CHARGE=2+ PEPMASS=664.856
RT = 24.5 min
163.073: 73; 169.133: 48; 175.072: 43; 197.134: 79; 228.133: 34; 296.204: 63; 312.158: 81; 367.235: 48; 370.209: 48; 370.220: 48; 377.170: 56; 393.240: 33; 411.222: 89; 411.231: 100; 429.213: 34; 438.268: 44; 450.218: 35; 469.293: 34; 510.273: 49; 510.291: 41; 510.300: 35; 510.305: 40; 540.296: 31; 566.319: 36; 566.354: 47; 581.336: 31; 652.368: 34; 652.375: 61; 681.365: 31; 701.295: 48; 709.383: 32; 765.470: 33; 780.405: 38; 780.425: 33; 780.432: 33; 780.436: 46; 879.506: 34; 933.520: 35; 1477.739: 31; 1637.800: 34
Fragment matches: 163.073 = y2; 450.218 = y5; 312.158 = b3; 411.222 = b4; 510.291 = b5; 581.336 = b6; 652.368 = b7; 709.383 = b8; 780.425 = b9; 879.506 = b10; 228.133 = GAV internal; 367.235 = PVVA internal; 438.268 = PVVAA internal
Top hit: VDPVVAAGAVVTSSG 99%
Calculated monoisotopic mass: 1327.6983 Da | Explained intensity: 33% | Backbone bonds with an ion: 9 of 14 | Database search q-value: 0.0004 | Protein match: Sialidase-1 (NEU1, Q99519)

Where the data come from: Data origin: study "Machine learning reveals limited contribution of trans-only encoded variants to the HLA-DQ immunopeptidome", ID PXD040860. Biological source: Homo sapiens. Experimental condition: run type: fraction series; strain: IHW09090; material: HLA-homozygous B lymphoblastoid cells; medium: RPMI with 15% fetal bovine serum and sodium pyruvate; extract: HLA-DQ-bound peptides (SPVL3 antibody affinity eluate); fraction: RP-HPLC fraction 20. Keep in mind that nobody digested this sample with a protease before measuring it. Acquired on TripleTOF 5600.